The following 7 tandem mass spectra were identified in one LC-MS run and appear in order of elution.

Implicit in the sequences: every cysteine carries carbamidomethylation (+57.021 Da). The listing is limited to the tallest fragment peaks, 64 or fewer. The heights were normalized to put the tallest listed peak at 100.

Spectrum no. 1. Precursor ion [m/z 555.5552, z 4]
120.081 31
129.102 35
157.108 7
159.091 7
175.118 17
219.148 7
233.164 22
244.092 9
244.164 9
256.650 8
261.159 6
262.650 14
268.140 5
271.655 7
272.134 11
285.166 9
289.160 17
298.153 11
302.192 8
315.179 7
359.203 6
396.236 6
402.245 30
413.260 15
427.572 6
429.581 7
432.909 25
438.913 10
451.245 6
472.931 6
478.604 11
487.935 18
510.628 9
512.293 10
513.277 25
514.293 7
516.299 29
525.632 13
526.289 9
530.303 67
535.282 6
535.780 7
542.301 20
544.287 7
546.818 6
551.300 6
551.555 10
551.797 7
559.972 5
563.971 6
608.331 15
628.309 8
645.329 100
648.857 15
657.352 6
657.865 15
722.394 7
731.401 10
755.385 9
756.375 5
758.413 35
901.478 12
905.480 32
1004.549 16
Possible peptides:
1) RQKESGSKWKVFIDQINR: near certain, 99%
Monoisotopic mass: 2218.1971 Da
Intensity explained: 76%
Protein match: Protein O-glucosyltransferase 1 (POGLUT1, Q8NBL1)
Protein positions: 24-41
Observed mass: 2218.192 Da
Fragment ions: 645.329 (y5); 530.303 (y4); 758.413 (y6); 905.480 (y7); 120.081 (Imm-F); 402.245 (y3); 513.277 (y4-NH3); 233.164 (int. FI-CO); 542.301 (b4); 487.935 (b12³⁺); 289.160 (y2); 175.118 (y1); 1004.549 (y8); 648.857 (b11-H2O²⁺); 657.865 (b11²⁺); 608.331 (b10²⁺); 413.260 (b3); 262.650 (b4-H2O²⁺); 525.632 (b13³⁺); 901.478 (b8); 272.134 (y2-NH3); 512.293 (y4-H2O); 438.913 (b11³⁺); 731.401 (b12²⁺); 551.555 (parent-NH3⁴⁺ iso1); 285.166 (b2); 244.092 (int. DQ); 628.309 (y5-NH3); 271.655 (b4²⁺); 544.287 (b9²⁺); 159.091 (Imm-W); 157.108 (y1-H2O); 535.780 (b9-H2O²⁺ iso1); 722.394 (b12-H2O²⁺); 315.179 (int. KW); 451.245 (b8²⁺); 551.300 (parent-NH3⁴⁺); 261.159 (int. FI); 563.971 (b14³⁺); 535.282 (b9-H2O²⁺); 396.236 (b3-NH3); 559.972 (y14³⁺); 268.140 (b2-NH3)

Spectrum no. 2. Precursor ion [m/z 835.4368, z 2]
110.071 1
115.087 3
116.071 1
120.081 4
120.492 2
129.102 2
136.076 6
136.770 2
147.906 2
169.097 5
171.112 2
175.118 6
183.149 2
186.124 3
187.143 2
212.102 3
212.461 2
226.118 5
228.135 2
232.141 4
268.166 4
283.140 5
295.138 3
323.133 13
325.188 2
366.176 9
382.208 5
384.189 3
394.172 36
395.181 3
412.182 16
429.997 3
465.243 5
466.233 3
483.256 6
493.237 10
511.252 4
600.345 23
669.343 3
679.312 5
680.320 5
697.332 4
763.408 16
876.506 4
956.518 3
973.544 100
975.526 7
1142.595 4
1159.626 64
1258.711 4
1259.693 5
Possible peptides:
1) EGGPAVWPIYPTGLGR: near certain, 99%
Monoisotopic mass: 1668.8624 Da
Intensity explained: 83%
Protein match: Protein O-glucosyltransferase 1 (POGLUT1, Q8NBL1)
Protein positions: 168-183
Observed mass: 1668.859 Da
Fragment ions: 973.544 (y9); 1159.626 (y10); 394.172 (b5-H2O); 600.345 (y6); 763.408 (y7); 412.182 (b5); 323.133 (b4-H2O); 493.237 (b6-H2O); 483.256 (a6); 175.118 (y1); 136.076 (Imm-Y); 226.118 (int. GPA); 169.097 (int. PA); 679.312 (b7-H2O); 283.140 (int. GGPA); 511.252 (b6); 268.166 (int. PAV); 697.332 (b7); 876.506 (y8); 232.141 (y2); 1258.711 (y11); 1142.595 (y10-NH3); 956.518 (y9-NH3); 212.102 (int. GGP); 384.189 (a5); 325.188 (int. GPAV); 228.135 (int. GLG); 171.112 (int. AV)

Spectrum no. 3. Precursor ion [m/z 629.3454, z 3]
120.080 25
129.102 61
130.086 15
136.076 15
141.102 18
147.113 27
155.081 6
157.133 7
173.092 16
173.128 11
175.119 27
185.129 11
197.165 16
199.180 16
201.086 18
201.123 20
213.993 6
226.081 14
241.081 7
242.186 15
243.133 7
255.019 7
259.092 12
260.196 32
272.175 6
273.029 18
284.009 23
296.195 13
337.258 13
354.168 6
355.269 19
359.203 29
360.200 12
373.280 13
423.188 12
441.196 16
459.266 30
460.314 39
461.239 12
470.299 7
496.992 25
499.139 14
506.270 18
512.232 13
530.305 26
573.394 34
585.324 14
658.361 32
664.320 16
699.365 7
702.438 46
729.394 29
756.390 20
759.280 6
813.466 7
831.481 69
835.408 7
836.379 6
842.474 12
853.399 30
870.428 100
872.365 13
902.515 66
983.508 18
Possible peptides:
1) KLLDDNGNIAEELSILK as its M+1 isotope: very likely, 90%
Monoisotopic mass: 1884.0204 Da
Intensity explained: 58%
Protein match: Selenoprotein F (SELENOF, O60613)
Protein positions: 132-148
Observed mass: 1885.014 Da (M+1 peak)
Fragment ions: 870.428 (b8); 831.481 (y7); 902.515 (y8); 129.102 (y1-H2O); 702.438 (y6); 460.314 (y4); 573.394 (y5); 260.196 (y2); 853.399 (b8-NH3); 147.113 (y1); 201.123 (int. LS); 756.390 (b7); 355.269 (b3); 983.508 (b9); 201.086 (int. AE); 173.092 (int. AE-CO); 130.086 (y1-NH3); 242.186 (b2); 585.324 (b5); 373.280 (y3); 337.258 (b3-H2O); 259.092 (int. EE); 173.128 (int. LS-CO); 185.129 (int. IA); 157.133 (int. IA-CO); 243.133 (int. EL); 699.365 (b6); 241.081 (int. EE-H2O); 813.466 (y7-H2O); 470.299 (b4)

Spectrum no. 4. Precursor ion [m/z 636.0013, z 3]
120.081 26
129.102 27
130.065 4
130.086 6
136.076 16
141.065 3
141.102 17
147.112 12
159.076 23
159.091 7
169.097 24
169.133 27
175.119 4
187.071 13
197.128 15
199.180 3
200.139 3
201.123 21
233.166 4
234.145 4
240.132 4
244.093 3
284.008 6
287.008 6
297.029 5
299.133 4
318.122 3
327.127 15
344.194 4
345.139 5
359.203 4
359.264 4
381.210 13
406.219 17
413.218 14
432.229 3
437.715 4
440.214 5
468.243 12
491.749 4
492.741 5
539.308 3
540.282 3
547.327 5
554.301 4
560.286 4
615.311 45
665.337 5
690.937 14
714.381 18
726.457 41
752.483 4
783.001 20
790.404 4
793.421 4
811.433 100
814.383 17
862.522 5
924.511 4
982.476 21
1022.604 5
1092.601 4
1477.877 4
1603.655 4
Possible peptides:
1) (+43.01)-VPKWMEPAIPVFSFSK: near certain, 99%
Monoisotopic mass: 1904.9859 Da
Intensity explained: 59%
Protein match: Protein O-glucosyltransferase 1 (POGLUT1, Q8NBL1)
Protein positions: 137-152
Observed mass: 1904.982 Da
Fragment ions: 811.433 (y7); 615.311 (y5); 169.133 (int. PV-CO); 129.102 (y1-H2O); 120.081 (Imm-F); 169.097 (int. PA); 982.476 (b8); 714.381 (y6); 141.102 (int. PA-CO); 814.383 (b6); 406.219 (y7²⁺); 197.128 (int. PV); 381.210 (y3); 147.112 (y1); 468.243 (y4); 159.091 (Imm-W); 130.086 (y1-NH3); 1092.601 (y10); 554.301 (b4); 491.749 (b8²⁺); 344.194 (int. PVF); 234.145 (y2); 924.511 (y8); 240.132 (b2); 793.421 (y7-H2O)

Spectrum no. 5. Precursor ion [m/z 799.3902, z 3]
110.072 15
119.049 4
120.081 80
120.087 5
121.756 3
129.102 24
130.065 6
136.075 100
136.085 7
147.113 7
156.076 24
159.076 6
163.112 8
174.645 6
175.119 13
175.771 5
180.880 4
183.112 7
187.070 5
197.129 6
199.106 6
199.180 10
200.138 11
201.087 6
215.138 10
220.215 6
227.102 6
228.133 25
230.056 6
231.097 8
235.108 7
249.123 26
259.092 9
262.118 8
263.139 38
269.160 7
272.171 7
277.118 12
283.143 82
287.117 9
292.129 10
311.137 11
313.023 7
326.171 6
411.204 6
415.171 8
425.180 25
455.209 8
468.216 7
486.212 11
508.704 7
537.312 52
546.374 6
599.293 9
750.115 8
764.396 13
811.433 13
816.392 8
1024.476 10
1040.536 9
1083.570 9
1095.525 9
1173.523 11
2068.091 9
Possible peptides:
1) YFNLASQGGHILAFYNLAQMH as its M+1 isotope: very likely, 85%
Monoisotopic mass: 2394.1579 Da
Intensity explained: 47%
Protein match: Protein sel-1 homolog 1 (SEL1L, Q9UBV2)
Protein positions: 509-529
Observed mass: 2395.149 Da (M+1 peak)
Fragment ions: 136.075 (Imm-Y); 283.143 (a2); 120.081 (Imm-F); 228.133 (int. NL); 425.180 (b3); 156.076 (y1); 110.072 (Imm-H); 311.137 (b2); 486.212 (y4); 200.138 (int. NL-CO); 599.293 (y5); 287.117 (y2); 262.118 (int. FN); 415.171 (y3); 159.076 (int. AS)

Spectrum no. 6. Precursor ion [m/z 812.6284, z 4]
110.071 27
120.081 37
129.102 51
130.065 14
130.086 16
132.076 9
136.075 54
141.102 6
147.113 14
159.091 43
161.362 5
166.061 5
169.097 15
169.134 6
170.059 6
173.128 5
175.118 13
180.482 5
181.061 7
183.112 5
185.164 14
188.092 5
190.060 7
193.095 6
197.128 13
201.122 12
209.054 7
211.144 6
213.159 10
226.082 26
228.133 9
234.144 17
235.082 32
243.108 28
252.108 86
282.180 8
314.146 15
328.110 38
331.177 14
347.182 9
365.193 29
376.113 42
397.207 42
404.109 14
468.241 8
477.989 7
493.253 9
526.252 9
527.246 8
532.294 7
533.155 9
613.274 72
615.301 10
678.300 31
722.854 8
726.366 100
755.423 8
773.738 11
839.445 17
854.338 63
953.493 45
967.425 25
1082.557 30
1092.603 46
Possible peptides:
1) (+43.01)-QFIRNHLQMDDITCYWENLLSEYSK as its M+1 isotope: very likely, 90%
Monoisotopic mass: 3245.4910 Da
Intensity explained: 43%
Protein match: Protein O-glucosyltransferase 1 (POGLUT1, Q8NBL1)
Protein positions: 344-368
Observed mass: 3246.484 Da (M+1 peak)
Fragment ions: 726.366 (y6); 613.274 (y5); 136.075 (Imm-Y); 129.102 (y1-H2O); 953.493 (y8); 159.091 (Imm-W); 397.207 (y3); 120.081 (Imm-F); 365.193 (int. NHL); 110.071 (Imm-H); 234.144 (y2); 839.445 (y7); 130.086 (y1-NH3); 147.113 (y1); 493.253 (int. NHLQ); 526.252 (y4); 468.241 (b7-NH3²⁺)

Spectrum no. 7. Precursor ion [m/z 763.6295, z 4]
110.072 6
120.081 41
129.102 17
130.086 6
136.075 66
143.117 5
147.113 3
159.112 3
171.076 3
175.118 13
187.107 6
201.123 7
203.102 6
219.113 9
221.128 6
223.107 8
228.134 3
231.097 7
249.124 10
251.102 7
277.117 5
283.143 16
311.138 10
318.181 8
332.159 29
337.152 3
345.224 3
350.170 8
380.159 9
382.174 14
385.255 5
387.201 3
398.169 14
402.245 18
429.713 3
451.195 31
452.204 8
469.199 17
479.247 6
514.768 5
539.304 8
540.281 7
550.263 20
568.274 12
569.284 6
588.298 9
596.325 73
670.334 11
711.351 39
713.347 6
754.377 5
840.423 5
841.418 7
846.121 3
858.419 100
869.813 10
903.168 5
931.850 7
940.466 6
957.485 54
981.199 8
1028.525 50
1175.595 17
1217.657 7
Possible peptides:
1) TEECRPPSSLITRVSYFAVFDGHGGIR: very likely, 90%
Monoisotopic mass: 3050.5032 Da
Intensity explained: 75%
Protein match: Integrin-linked kinase-associated serine/threonine phosphatase 2C (ILKAP, Q9H0C8)
Protein positions: 132-158
Observed mass: 3050.489 Da
Fragment ions: 858.419 (y8); 596.325 (y6); 136.075 (Imm-Y); 957.485 (y9); 1028.525 (y10); 120.081 (Imm-F); 711.351 (y7); 332.159 (int. VSY-H2O); 402.245 (y4); 1175.595 (y11); 283.143 (int. YF-CO); 398.169 (int. SYF); 382.174 (int. YFA); 175.118 (y1); 311.138 (int. YF); 380.159 (int. SYF-H2O); 588.298 (y11²⁺); 219.113 (int. FA); 318.181 (int. FAV); 223.107 (int. SY-CO); 350.170 (int. VSY); 539.304 (y5); 201.123 (int. SL); 251.102 (int. SY); 231.097 (b2); 187.107 (int. VS); 713.347 (y13²⁺); 203.102 (a2); 940.466 (y9-NH3); 110.072 (Imm-H); 479.247 (y9²⁺); 514.768 (y10²⁺); 429.713 (y8²⁺); 228.134 (int. GGI); 159.112 (int. VS-CO); 345.224 (y3)

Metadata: organism=Homo sapiens. Fragmentation was carried out by HCD.